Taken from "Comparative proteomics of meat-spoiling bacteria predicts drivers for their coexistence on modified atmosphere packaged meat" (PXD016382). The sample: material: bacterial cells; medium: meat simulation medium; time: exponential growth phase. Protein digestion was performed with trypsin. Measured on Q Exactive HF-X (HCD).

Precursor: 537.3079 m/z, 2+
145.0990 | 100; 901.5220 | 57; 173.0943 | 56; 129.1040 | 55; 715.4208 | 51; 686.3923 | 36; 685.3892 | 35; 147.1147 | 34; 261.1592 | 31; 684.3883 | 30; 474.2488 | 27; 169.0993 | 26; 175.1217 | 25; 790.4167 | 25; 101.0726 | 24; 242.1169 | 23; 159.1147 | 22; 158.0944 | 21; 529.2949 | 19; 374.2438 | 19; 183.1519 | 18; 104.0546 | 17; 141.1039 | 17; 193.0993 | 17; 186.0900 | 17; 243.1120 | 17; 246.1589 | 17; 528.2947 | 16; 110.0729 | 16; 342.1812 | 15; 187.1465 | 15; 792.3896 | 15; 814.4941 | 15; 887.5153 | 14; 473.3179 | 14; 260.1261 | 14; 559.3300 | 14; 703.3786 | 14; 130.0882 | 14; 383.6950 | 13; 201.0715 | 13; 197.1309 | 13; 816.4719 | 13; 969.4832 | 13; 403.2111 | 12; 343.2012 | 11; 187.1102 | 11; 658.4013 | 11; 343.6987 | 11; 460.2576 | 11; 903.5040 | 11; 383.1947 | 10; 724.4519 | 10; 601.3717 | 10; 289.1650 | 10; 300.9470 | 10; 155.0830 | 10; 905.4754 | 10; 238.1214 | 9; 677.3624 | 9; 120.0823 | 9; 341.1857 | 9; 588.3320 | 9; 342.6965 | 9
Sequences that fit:
1) TASVNQVINK (prob. 0.99)
Modifications: none; Elemental formula: C45H80N14O16; Calculated monoisotopic mass: 1072.5877 Da; Error: +12.6 ppm; Observed mass: 1072.601 Da; Specificity: one end was not made by the enzyme; Order not shown by the fragments: T1-A2
Interpreted peaks:
145.0990 | 100 a2; 901.5220 | 57 y8; 173.0943 | 56 b2; 129.1040 | 55 y1-H2O; 715.4208 | 51 y6; 686.3923 | 36 ?; 685.3892 | 35 ?; 147.1147 | 34 y1; 261.1592 | 31 y2; 684.3883 | 30 ?; 474.2488 | 27 ?; 169.0993 | 26 ?; 175.1217 | 25 ?; 790.4167 | 25 ?; 101.0726 | 24 imm Q; 242.1169 | 23 b3-H2O; 159.1147 | 22 ?; 158.0944 | 21 ?; 529.2949 | 19 ?; 374.2438 | 19 y3; 183.1519 | 18 ?; 104.0546 | 17 ?; 141.1039 | 17 ?; 193.0993 | 17 ?; 186.0900 | 17 ?; 243.1120 | 17 ?; 246.1589 | 17 ?; 528.2947 | 16 p-H2O++; 110.0729 | 16 ?; 342.1812 | 15 internal VNQ; 187.1465 | 15 ?; 792.3896 | 15 ?; 814.4941 | 15 y7; 887.5153 | 14 ?; 473.3179 | 14 y4; 260.1261 | 14 b3; 559.3300 | 14 ?; 703.3786 | 14 ?; 130.0882 | 14 y1-NH3; 383.6950 | 13 ?; 201.0715 | 13 ?; 197.1309 | 13 ?; 816.4719 | 13 ?; 969.4832 | 13 ?; 403.2111 | 12 ?; 343.2012 | 11 ?; 187.1102 | 11 ?; 658.4013 | 11 ?; 343.6987 | 11 ?; 460.2576 | 11 ?; 903.5040 | 11 ?; 383.1947 | 10 ?; 724.4519 | 10 ?; 601.3717 | 10 y5; 289.1650 | 10 ?; 300.9470 | 10 ?; 155.0830 | 10 b2-H2O; 905.4754 | 10 ?; 238.1214 | 9 ?; 677.3624 | 9 ?; 120.0823 | 9 ?; 341.1857 | 9 b4-H2O; 588.3320 | 9 ?; 342.6965 | 9 ?